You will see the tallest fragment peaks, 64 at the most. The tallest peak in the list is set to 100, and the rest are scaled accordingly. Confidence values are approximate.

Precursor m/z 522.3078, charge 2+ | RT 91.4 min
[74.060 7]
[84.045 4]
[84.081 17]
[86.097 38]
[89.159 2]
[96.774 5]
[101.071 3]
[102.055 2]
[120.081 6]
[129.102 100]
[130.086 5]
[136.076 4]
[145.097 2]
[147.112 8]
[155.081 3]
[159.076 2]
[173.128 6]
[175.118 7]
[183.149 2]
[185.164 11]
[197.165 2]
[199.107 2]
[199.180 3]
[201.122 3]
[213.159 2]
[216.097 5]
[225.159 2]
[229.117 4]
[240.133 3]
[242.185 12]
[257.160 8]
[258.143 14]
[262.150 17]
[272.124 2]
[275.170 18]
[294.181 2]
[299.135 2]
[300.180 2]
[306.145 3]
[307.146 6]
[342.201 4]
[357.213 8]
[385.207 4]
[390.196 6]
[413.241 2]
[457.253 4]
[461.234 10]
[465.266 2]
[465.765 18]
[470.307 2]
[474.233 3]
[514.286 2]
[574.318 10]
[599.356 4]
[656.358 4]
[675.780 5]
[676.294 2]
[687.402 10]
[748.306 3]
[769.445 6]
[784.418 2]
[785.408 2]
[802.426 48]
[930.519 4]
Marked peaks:
84.045 → imm(Q-NH3)
84.081 → imm(K-NH3)
86.097 → imm(L/I)
101.071 → imm(Q)
129.102 → y1-H2O
130.086 → y1-NH3
147.112 → y1
201.122 → DL-CO internal
225.159 → b2-NH3
229.117 → DL internal
242.185 → b2
257.160 → y2-H2O
258.143 → y2-NH3
275.170 → y2
342.201 → DLL internal
357.213 → b3
390.196 → y3
457.253 → y8-NH3 2+
461.234 → y4
465.765 → y8 2+
574.318 → y5
687.402 → y6
769.445 → b7
784.418 → y7-H2O
785.408 → y7-NH3
802.426 → y7
930.519 → y8
Shortlist: {"LKDLLAN[Deamidated]QK": "99%"}
Molecular formula: C46H82N12O15; Error: -1.2 ppm; Share of listed intensity explained: 72%; Backbone bonds with an ion: 8 of 8; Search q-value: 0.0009

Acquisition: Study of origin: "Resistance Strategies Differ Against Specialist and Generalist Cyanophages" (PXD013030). Recorded for this sample: organism: Synechococcus; treatment: cyanophage infection. The protease used was trypsin. The instrument was Q Exactive, and the fragmentation method was HCD.